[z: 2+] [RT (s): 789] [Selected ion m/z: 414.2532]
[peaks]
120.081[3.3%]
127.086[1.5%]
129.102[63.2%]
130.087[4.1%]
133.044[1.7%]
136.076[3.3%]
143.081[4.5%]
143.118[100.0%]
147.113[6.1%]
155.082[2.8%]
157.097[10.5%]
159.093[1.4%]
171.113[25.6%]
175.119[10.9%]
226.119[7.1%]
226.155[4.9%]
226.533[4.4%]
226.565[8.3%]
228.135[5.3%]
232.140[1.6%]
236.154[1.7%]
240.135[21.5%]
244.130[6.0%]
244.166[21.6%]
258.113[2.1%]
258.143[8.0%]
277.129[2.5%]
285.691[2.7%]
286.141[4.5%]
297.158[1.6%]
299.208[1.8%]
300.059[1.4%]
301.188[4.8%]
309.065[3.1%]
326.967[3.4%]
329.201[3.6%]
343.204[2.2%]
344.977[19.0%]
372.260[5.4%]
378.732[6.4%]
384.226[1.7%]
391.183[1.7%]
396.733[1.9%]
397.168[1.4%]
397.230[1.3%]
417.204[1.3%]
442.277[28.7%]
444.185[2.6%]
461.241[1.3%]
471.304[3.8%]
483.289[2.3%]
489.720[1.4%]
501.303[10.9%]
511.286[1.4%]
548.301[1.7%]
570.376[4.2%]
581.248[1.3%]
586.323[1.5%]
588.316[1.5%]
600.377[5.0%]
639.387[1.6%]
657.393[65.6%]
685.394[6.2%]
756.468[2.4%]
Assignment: AVGVEKPK
Assignment confidence: 0.99
Modified residues: none; Formula: C37H66N10O11; Calculated monoisotopic mass: 826.4913 Da; Precursor mass error: +0.7 ppm; Explained intensity: 69%; Protein: Phosphate butyryltransferase (CBS1_01035, A0ABX5QPS2); Residues: 163-170; Precursor neutral mass: 826.492 Da; Residues the ladder does not order: none
Interpreted peaks:
129.102 y1-H2O
130.087 y1-NH3
143.118 a2
147.113 y1
157.097 internal-VG
171.113 b2
226.155 y2-H2O
228.135 b3
240.135 internal-EK-H2O
244.166 y2
258.143 internal-EK
286.141 internal-GVE
329.201 y6 2+
372.260 y3
378.732 y7 2+
483.289 y4-H2O
501.303 y4
600.377 y5
639.387 y6-H2O
657.393 y6
756.468 y7

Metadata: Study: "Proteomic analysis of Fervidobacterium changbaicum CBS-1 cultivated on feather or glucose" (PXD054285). The sample was taken from Fervidobacterium changbaicum. enzyme=trypsin. Data acquired on Orbitrap Exploris 480.